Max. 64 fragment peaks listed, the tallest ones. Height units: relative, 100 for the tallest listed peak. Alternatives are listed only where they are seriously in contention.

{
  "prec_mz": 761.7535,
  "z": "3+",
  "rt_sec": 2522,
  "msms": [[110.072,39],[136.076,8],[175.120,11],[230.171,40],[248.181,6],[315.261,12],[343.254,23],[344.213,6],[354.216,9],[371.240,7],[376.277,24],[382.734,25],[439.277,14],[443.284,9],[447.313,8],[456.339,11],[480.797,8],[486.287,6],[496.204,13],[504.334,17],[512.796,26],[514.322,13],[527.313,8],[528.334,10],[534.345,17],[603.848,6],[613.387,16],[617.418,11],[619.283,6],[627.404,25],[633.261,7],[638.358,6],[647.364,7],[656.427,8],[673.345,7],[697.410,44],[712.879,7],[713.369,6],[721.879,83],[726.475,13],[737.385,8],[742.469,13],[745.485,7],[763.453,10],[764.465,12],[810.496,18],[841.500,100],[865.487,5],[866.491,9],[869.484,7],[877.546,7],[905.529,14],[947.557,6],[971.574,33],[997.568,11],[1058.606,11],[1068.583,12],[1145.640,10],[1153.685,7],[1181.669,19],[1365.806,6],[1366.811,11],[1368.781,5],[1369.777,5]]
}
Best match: [TMT6plex]-NVAVLDPPDADHLYSAK[TMT6plex] (prob. 0.99)
Modifications: a TMT 6/10/11-plex tag on the N-terminus and a TMT 6/10/11-plex tag on K17 | Molecular formula: C97[13C]8H165N23[15N]2O31 | Error: +3.3 ppm | Explained intensity: 51% | Bonds covered: 13 of 16 | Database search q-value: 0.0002
Annotated peaks: 376.28 y1; 447.31 y2; 534.35 y3; 697.41 y4; 810.50 y5; 947.56 y6; 673.35 y10²⁺; 721.88 y11²⁺; 344.21 b1; 443.28 b2; 514.32 b3; 613.39 b4; 726.48 b5; 841.50 b6; 737.39 b12²⁺; 712.88 y11-H2O²⁺; 713.37 y11-NH3²⁺; 496.20 int. PPDAD; 633.26 int. PPDADH; 110.07 imm(H); 136.08 imm(Y); 230.17 whole tag
Further peaks fit a co-eluting peptide: [TMT6plex]-ANIVHLM[Oxidation]LSSPEQIQK[TMT6plex] (3+, m/z 761.44): 504.33 y2; 528.33 b3; 617.42 y3; 627.40 b4; 764.47 b5; 877.55 b6; 971.57 y6; 1058.61 y7; 1145.64 y8

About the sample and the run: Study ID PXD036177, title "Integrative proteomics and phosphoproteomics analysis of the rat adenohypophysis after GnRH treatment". Sample species: Rattus norvegicus. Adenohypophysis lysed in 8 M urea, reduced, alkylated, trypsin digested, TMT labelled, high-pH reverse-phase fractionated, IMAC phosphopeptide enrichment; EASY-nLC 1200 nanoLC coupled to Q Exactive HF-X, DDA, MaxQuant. Recorded for this sample: material: adenohypophysis; multiplexed conditions: negative control and GnRH (gonadorelin) treated. Protease used: trypsin. The experiment used HCD for fragmentation.